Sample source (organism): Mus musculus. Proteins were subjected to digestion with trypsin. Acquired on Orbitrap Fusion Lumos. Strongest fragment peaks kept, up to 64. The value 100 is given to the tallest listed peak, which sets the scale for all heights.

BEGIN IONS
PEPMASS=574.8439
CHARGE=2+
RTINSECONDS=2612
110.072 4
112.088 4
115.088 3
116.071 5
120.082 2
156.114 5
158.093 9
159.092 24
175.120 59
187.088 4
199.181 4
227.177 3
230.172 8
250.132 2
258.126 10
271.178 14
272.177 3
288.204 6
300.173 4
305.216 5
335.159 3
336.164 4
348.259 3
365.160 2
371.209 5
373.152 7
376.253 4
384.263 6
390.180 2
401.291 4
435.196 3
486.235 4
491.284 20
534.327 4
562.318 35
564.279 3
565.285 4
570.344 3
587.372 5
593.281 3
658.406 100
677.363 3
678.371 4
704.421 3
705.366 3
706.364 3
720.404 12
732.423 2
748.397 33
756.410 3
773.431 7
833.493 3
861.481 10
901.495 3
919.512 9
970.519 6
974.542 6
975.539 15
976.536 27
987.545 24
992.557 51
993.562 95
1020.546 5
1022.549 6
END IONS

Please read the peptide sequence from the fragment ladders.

The precursor appears at m/z 574.8439 with charge 2+; its neutral mass is 1147.673 Da.

The y-ion series, read from the C-terminus, with a start of 19.018 (water plus a proton):
y1 175.120: +156.102 = R
y2 288.204: +113.084 = L/I
y3 401.291: +113.087 = L/I
y4 587.372: +186.081 = W
y5 658.406: +71.034 = A
y6 773.431: +115.025 = D
Last y ion to MH+: 375.25 = A with the terminal +304.21

Start at 1.007 (a proton) and follow the b series from the N-terminus:
b1 376.253: +375.246 = A with the terminal +304.21
b2 491.284: +115.031 = D
b3 562.318: +71.034 = A
b4 748.397: +186.079 = W
b5 861.481: +113.084 = L/I
(MH+ - H2O) less the final b ion: 269.19 = a gap that fits L/I + R (order open)

The match is the peptide [TMTpro]-ADAWLLR. Its calculated mass is 1147.667 Da. Note that the steps do not separate L from I.

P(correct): 0.99
Fragment matches: 112.088 [Imm-R-NH3], 158.093 [y1-NH3], 159.092 [Imm-W], 175.120 [y1], 199.181 [internal LL-CO], 227.177 [internal LL], 258.126 [internal AW], 271.178 [y2-NH3], 272.177 [internal WL-CO], 288.204 [y2], 300.173 [internal WL], 305.216 [intact tag], 348.259 [a1], 371.209 [internal AWL], 373.152 [internal DAW], 376.253 [b1], 384.263 [y3-NH3], 401.291 [y3], 486.235 [internal DAWL], 491.284 [b2], 534.327 [a3], 562.318 [b3], 570.344 [y4-NH3], 587.372 [y4], 658.406 [y5], 720.404 [a4], 748.397 [b4], 756.410 [y6-NH3], 773.431 [y6], 833.493 [a5], 861.481 [b5]